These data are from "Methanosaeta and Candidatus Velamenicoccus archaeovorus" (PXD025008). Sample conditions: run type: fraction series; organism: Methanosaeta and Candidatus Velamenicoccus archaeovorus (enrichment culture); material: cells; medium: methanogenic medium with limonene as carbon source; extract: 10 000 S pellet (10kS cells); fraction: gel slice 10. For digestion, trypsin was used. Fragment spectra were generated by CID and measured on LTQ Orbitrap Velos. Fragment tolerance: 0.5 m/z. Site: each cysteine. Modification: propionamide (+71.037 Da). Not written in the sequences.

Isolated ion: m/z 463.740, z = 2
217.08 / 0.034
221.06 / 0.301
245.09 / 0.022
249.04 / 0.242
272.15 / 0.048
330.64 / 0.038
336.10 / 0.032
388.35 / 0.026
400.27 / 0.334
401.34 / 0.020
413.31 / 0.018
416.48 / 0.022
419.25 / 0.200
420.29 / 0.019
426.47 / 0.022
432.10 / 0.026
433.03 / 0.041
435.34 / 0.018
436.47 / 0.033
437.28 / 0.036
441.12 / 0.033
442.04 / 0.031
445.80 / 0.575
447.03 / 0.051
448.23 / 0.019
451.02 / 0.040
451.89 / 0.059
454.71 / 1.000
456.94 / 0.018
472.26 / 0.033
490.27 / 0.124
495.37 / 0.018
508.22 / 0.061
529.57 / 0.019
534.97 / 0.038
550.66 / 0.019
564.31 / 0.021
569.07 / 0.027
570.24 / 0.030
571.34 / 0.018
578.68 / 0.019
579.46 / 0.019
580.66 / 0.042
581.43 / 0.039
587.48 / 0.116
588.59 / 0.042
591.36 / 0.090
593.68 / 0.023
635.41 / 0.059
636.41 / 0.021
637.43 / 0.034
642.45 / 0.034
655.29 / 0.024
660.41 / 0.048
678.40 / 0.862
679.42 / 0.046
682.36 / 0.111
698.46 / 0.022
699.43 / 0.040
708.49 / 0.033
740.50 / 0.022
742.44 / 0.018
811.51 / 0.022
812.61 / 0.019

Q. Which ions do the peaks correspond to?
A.
221.06 a2
249.04 b2
272.15 y2
336.10 b3
419.25 y3
420.29 y3 isotope
437.28 b4
454.71 precursor-H2O++
472.26 y4-H2O
490.27 y4
508.22 b5
591.36 y5
655.29 b6
660.41 y6-H2O
678.40 y6
679.42 y6 isotope

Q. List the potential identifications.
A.
#1 TFSTAFPR (confidence 99%)

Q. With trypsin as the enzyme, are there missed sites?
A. Zero.